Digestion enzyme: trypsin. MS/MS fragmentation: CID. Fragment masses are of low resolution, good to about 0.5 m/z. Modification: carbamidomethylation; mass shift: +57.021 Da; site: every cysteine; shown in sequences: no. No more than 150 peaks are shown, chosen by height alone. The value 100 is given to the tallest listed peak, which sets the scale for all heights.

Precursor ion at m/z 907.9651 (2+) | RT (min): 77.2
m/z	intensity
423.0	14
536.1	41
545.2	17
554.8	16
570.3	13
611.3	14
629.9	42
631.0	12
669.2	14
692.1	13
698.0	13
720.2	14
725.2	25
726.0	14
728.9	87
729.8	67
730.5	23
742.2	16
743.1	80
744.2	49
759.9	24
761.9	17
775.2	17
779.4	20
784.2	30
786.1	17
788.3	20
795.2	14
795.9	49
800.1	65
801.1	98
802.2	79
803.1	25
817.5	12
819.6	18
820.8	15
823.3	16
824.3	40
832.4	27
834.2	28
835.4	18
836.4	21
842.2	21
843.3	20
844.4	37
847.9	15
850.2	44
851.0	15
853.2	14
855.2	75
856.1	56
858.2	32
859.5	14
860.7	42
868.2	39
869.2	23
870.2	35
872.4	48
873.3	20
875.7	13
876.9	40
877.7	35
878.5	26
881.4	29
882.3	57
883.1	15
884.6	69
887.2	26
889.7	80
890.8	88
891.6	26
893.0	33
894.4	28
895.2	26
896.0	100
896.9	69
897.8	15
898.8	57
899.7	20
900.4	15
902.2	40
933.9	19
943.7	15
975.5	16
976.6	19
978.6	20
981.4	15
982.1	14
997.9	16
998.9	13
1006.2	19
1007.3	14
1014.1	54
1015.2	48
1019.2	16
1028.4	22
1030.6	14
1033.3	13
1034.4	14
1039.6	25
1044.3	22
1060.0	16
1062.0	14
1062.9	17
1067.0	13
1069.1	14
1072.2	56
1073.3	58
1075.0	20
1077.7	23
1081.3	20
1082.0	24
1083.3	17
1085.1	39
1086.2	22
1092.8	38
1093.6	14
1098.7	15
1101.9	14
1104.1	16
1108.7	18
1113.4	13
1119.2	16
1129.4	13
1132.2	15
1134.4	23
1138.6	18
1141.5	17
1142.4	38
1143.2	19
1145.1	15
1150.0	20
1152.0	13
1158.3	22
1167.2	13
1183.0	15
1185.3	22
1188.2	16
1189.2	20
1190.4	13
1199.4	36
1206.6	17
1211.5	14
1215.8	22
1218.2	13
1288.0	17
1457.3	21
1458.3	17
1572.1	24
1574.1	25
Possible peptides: {"(-17.03)-QQFDQLGLTPEEVISK": 0.65, "(-17.03)-QQFDQIGLTPEEVISK": 0.20}
The sequence fits with Ile and with Leu.
Measured neutral mass: 1813.916 Da
Fragment assignments for the leading candidate:
801.1 y7
743.1 b6
800.1 b7
898.8 precursor-H2O++
1072.2 y10
1014.1 b9
744.2 b6 M+1
629.9 b5
902.2 y8
788.3 y14++
631.0 b5 M+1